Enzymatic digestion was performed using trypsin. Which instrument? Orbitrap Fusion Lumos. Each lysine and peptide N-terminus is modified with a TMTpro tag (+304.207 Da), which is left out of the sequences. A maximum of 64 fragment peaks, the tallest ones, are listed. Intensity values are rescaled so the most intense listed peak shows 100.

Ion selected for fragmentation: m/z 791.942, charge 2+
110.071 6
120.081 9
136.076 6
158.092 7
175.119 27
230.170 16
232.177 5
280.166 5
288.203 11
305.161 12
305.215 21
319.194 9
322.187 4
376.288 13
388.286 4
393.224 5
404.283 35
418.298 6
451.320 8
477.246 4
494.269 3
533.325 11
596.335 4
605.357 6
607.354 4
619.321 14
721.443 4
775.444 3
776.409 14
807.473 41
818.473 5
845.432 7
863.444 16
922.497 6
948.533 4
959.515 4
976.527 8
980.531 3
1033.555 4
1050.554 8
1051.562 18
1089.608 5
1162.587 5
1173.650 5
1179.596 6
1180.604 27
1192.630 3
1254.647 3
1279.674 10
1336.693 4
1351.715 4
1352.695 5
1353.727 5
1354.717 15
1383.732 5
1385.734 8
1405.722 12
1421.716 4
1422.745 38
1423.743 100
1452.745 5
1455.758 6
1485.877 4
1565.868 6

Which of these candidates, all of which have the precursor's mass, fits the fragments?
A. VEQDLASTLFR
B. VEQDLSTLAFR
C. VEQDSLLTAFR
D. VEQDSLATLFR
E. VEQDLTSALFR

Option C. A count of matched b and y ions gives 9 for A, 12 for B, 15 for C, 12 for D and 9 for E.

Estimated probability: 0.99
Peak labels:
y1 175.119
y2 322.187
y3 393.224
y4 494.269
y5 607.354
y7 807.473
y8 922.497
y9 1050.554
y10 1179.596
b1 404.283
b2 533.325
b4 776.409
b5 863.444
b6 976.527
b7 1089.608
y1-NH3 158.092
y2-NH3 305.161
y4-NH3 477.246
b5-H2O 845.432
a1 376.288
a6 948.533
imm(F) 120.081
whole tag 305.215